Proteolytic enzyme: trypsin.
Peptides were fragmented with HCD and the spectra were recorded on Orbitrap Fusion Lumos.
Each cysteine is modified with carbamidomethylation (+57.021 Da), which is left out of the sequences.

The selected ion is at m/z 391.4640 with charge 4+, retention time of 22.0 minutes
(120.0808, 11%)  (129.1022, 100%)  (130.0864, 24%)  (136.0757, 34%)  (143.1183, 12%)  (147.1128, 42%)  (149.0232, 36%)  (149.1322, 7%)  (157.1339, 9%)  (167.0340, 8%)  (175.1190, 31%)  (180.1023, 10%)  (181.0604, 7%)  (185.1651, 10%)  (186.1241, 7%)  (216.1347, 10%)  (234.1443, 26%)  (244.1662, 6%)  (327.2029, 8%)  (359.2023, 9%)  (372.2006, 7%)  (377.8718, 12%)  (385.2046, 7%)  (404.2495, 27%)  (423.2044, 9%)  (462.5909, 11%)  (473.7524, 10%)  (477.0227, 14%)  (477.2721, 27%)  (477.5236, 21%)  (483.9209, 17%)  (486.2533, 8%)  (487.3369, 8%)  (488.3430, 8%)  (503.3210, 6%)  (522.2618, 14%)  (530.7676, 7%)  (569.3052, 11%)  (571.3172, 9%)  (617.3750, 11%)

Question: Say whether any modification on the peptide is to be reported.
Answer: Yes, list oxidation on M2.

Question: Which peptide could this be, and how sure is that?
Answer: IM[Oxidation]EKKYHNVGLSK [confident, 98%]

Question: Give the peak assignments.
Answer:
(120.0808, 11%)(?)  (129.1022, 100%)(y1-H2O)  (130.0864, 24%)(y1-NH3)  (136.0757, 34%)(imm. Y)  (143.1183, 12%)(?)  (147.1128, 42%)(y1)  (149.0232, 36%)(?)  (149.1322, 7%)(?)  (157.1339, 9%)(?)  (167.0340, 8%)(?)  (175.1190, 31%)(?)  (180.1023, 10%)(?)  (181.0604, 7%)(?)  (185.1651, 10%)(?)  (186.1241, 7%)(?)  (216.1347, 10%)(y2-H2O)  (234.1443, 26%)(y2)  (244.1662, 6%)(?)  (327.2029, 8%)(?)  (359.2023, 9%)(?)  (372.2006, 7%)(?)  (377.8718, 12%)(?)  (385.2046, 7%)(?)  (404.2495, 27%)(y4)  (423.2044, 9%)(?)  (462.5909, 11%)(?)  (473.7524, 10%)(b7^2)  (477.0227, 14%)(?)  (477.2721, 27%)(?)  (477.5236, 21%)(?)  (483.9209, 17%)(y12^3)  (486.2533, 8%)(?)  (487.3369, 8%)(?)  (488.3430, 8%)(?)  (503.3210, 6%)(y5)  (522.2618, 14%)(b8-NH3^2)  (530.7676, 7%)(b8^2)  (569.3052, 11%)(?)  (571.3172, 9%)(?)  (617.3750, 11%)(?)

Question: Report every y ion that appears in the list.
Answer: y1, y2, y4, y5 and y12.

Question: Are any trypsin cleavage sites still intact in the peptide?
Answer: Count: 2. Location: after K4 and K5.

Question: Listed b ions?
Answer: b7 and b8.

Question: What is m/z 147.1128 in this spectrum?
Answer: The m/z 147.1128 peak is y1, meaning the last residue (K), charge 1+.